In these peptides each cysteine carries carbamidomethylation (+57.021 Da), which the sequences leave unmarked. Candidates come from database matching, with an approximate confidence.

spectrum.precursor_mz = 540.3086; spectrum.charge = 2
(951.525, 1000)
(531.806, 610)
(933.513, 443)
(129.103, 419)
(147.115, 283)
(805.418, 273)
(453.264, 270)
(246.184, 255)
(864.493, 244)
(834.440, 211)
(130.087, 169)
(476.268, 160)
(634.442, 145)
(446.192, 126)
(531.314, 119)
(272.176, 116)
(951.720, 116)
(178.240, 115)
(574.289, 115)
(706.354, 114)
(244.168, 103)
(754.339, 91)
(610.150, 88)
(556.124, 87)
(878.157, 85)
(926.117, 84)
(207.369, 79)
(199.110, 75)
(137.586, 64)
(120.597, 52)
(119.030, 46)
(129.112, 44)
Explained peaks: 147.115 y1+ | 246.184 y2+ | 634.442 y5+ | 864.493 y7+ | 951.525 y8+ | 476.268 y8++ | 446.192 b4+ | 574.289 b5+ | 834.440 b7+ | 933.513 b8+ | 129.103 y1-H2O+ | 130.087 y1-NH3+ | 199.110 b2-NH3+ | 531.314 p-H2O++ | 531.806 p-NH3++
Leading candidate: KSDDKFLVK
Match probability: 99%
Intensity explained: 71% | Bond coverage: 6 of 8 | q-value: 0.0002

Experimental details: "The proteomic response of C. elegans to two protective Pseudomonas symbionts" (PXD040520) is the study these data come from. The sample comes from Caenorhabditis elegans. Recorded for this sample: material: whole body; genotype: wild type; treatment: Pseudomonas lurida MYb11; time: 12 h post L4 (young adult); medium: peptone-free medium plates. Digestion was done with trypsin. Fragmentation: HCD; instrument: Orbitrap Fusion Lumos.